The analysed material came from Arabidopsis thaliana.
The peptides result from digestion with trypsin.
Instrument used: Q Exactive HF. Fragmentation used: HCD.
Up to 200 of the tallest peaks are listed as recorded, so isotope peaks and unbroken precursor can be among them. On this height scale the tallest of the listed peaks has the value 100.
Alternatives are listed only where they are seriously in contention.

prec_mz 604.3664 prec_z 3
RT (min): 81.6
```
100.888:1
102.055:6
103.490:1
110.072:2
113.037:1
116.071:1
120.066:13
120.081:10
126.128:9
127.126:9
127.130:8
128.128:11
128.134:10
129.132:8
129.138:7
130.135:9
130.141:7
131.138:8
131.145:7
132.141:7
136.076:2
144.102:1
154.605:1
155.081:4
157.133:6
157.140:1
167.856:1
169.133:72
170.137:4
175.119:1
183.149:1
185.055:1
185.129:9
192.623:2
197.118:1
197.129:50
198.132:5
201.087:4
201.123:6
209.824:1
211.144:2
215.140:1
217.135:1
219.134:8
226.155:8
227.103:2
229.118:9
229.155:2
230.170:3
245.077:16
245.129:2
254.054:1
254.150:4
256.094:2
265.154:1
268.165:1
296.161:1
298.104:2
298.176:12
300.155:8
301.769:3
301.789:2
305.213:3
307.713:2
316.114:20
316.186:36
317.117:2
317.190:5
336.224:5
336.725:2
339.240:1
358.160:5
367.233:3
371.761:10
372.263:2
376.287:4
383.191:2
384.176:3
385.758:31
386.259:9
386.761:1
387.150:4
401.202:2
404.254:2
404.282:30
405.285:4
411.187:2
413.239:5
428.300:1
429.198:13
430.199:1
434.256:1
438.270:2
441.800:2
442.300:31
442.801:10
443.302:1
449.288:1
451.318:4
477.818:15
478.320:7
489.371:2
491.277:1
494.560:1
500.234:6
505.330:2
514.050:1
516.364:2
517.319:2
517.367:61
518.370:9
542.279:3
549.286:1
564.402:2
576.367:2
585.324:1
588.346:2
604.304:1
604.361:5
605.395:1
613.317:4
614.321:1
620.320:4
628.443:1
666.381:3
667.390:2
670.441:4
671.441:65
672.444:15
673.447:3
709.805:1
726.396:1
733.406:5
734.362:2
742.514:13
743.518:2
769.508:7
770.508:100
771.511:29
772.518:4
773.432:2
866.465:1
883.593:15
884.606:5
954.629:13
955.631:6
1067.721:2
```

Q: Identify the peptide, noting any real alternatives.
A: [TMTpro]-VLPGVIALDEAIPVT 99%

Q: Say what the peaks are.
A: y1-H2O = 102.055 | y1 = 120.066 | reporter = 126.128 | reporter = 127.126 | reporter = 127.130 | reporter = 128.128 | reporter = 128.134 | reporter = 129.132 | reporter = 129.138 | reporter = 130.135 | reporter = 130.141 | reporter = 131.138 | reporter = 131.145 | reporter = 132.141 | int(PG) = 155.081 | int(IA-CO) = 157.133 | int(PV-CO) = 169.133 | int(PV-CO) 13C = 170.137 | int(LP-CO) = 183.149 | int(IA) = 185.129 | int(PV) = 197.129 | int(PV) 13C = 198.132 | int(EA) = 201.087 | y2-H2O = 201.123 | int(LP) = 211.144 | y2 = 219.134 | int(LD) = 229.118 | int(DE) = 245.077 | int(PGV) = 254.150 | int(LPG) = 268.165 | int(DEA-H2O) = 298.104 | y3-H2O = 298.176 | int(ALD) = 300.155 | whole tag = 305.213 | int(DEA) = 316.114 | y3 = 316.186 | int(DEA) 13C = 317.117 | y3 13C = 317.190 | int(LDE) = 358.160 | int(LPGV) = 367.233 | a1 = 376.287 | b1 = 404.282 | b1 13C = 405.285 | int(IALD) = 413.239 | int(ALDE) = 429.198 | int(ALDE) 13C = 430.199 | int(PGVIA) = 438.270 | a2 = 489.371 | b2 = 517.367 | b2 13C = 518.370 | b4 = 671.441 | b4 13C = 672.444 | b4 13C2 = 673.447 | a5 = 742.514 | a5 13C = 743.518 | b5 = 770.508 | b5 13C = 771.511 | b5 13C2 = 772.518 | b6 = 883.593 | b7 = 954.629 | b7 13C = 955.631 | b8 = 1067.721

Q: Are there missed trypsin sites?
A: None were missed.

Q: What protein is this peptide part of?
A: Phosphoglycerate kinase 1, chloroplastic (PGK1, Q9LD57), residues 466 to 480.

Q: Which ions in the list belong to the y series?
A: y1, y2 and y3.

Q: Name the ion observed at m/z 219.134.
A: Identity of m/z 219.134: y2 - the last 2 residues (VT), charge 1+.